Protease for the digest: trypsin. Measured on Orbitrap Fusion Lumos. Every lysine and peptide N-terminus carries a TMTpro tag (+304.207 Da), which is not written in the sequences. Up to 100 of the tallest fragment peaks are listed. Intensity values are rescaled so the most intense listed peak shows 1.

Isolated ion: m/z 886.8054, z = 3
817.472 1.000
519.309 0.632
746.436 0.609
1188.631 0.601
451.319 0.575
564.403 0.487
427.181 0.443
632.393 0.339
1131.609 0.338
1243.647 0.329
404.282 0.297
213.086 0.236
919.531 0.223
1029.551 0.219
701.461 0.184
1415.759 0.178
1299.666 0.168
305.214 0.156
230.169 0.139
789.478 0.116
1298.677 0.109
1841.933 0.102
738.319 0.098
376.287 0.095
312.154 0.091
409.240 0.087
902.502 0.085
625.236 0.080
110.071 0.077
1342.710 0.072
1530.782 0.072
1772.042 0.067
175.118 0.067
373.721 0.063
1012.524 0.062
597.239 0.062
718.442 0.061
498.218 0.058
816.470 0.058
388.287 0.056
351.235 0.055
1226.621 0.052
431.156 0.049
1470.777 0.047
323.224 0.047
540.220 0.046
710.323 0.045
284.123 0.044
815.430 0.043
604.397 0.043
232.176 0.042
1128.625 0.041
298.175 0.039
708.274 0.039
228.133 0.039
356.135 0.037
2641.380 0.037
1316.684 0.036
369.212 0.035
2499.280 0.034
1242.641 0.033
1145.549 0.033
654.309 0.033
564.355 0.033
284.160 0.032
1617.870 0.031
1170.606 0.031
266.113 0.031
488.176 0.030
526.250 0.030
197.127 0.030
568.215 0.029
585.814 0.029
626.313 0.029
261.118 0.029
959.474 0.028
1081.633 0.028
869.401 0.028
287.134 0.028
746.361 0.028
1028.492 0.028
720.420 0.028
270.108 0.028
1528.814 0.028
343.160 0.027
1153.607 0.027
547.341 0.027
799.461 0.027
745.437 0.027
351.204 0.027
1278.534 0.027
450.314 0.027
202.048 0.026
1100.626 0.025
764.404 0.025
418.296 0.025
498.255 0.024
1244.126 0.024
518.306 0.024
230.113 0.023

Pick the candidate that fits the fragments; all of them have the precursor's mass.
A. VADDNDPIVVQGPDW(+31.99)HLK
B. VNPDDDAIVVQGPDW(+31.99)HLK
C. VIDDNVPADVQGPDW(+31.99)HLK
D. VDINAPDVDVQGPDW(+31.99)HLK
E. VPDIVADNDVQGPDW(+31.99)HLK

D.

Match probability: 0.90
Marked peaks:
imm H	110.071
internal PD	213.086
internal IN	228.133
internal GPD	270.108
internal APD	284.123
cleaved tag	305.214
internal PDV	312.154
internal DIN	343.160
y3^2	351.235
internal W(+31.99)H	356.135
a1	376.287
b1	404.282
internal PDVD	427.181
internal PDW(+31.99)	431.156
y1	451.319
internal GPDW(+31.99)	488.176
b2	519.309
internal PDVDV	526.250
y2	564.403
internal PDW(+31.99)H	568.215
y7-H2O^2	585.814
a3	604.397
b3	632.393
internal PDVDVQ	654.309
y3	701.461
a4	718.442
b4	746.436
a5	789.478
b5-H2O	799.461
y11^2	815.430
b5	817.472
y4-NH3	902.502
y4	919.531
b7-NH3	1012.524
b7	1029.551
a8	1100.626
b8	1128.625
y6	1131.609
y7	1188.631
b9-NH3	1226.621
b9	1243.647
y8-H2O	1298.677
y8-NH3	1299.666
y8	1316.684
b10	1342.710
y9	1415.759
b11	1470.777
y10	1530.782
y13	1841.933